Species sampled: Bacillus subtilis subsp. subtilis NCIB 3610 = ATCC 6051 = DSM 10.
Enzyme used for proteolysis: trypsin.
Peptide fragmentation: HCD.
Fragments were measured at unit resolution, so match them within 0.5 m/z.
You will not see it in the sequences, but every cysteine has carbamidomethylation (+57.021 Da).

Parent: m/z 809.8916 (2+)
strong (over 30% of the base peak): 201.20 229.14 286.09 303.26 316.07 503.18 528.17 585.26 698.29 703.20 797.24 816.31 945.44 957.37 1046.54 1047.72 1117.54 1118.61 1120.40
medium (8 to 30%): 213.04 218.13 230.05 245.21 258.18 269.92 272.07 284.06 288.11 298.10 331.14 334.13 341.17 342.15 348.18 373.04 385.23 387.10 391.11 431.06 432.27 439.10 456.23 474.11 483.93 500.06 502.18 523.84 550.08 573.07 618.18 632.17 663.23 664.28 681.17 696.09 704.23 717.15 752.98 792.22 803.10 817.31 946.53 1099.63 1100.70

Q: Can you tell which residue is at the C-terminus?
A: Arginine [R].

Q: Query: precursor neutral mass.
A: The value is 1617.769 Da, the product of (m/z − 1.00728) and 2.

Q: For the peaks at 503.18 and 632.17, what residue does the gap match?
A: Observed difference: 128.99. Matching residue: glutamate (E). Residue mass: 129.04.

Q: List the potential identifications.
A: ADEWATEIAEAEKR [99%]

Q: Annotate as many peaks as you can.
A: 1046.54 (y9) | 1117.54 (y10) | 703.20 (y6) | 816.31 (y7) | 316.07 (b3) | 945.44 (y8) | 1047.72 (y9 M+1) | 303.26 (y2) | 503.18 (y4) | 1118.61 (y10 M+1) | 502.18 (b4) | 298.10 (b3-H2O) | 632.17 (y5) | 474.11 (a4) | 573.07 (b5) | 288.11 (a3) | 704.23 (y6 M+1) | 946.53 (y8 M+1) | 523.84 (y9^2) | 817.31 (y7 M+1) | 803.10 (b7)

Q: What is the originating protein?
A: Probable D-serine dehydratase (dsdA, P54555), residues 41 to 54.

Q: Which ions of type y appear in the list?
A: y2, y4, y5, y6, y7, y8, y9 and y10.

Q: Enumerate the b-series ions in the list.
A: b3, b4, b5 and b7.